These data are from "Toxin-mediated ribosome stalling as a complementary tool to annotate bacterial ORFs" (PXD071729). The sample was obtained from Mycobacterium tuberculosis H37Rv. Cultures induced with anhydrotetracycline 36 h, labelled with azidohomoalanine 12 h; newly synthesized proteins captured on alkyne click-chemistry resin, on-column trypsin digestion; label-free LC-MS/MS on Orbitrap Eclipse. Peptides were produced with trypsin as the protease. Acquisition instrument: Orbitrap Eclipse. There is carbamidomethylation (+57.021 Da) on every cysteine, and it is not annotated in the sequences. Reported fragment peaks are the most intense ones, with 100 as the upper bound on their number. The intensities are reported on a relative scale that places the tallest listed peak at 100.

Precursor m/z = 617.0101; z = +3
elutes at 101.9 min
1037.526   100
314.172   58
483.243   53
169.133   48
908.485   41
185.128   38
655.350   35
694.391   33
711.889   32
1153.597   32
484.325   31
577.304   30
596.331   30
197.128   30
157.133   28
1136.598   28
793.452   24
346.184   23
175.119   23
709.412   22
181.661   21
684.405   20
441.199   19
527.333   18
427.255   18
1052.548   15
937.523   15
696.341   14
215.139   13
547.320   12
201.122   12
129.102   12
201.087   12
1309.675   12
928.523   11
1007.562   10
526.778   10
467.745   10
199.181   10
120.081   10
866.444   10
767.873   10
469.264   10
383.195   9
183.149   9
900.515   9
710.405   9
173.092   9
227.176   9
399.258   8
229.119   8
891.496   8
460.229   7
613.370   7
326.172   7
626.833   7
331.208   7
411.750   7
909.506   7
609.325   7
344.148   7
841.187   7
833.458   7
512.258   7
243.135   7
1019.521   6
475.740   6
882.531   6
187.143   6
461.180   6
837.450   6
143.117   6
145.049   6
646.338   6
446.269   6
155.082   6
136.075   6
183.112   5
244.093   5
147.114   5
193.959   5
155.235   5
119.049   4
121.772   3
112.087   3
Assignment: LAEILGVTDDLLIHGNR
Est. probability: 99%
Alternative assignments: nothing close
Molecular formula: C81H137N23O26; Calculated monoisotopic mass: 1848.0105 Da; Share of listed intensity explained: 40%; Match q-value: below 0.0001; Protein: Transcriptional regulatory protein (Rv2017, O53463); Protein positions: 51-67
Labelled peaks:
112.087 R-NH3 immonium
157.133 a2
175.119 y1
185.128 b2
314.172 b3
344.148 DDL internal
346.184 y3
399.258 a4
411.750 y7 2+
427.255 b4
469.264 y8 2+
483.243 y4
526.778 y9 2+
577.304 y10 2+
596.331 y5
626.833 y11 2+
646.338 y12-H2O 2+
655.350 y12 2+
709.412 y6
711.889 y13 2+
937.523 y8
1052.548 y9
1153.597 y10
1309.675 y12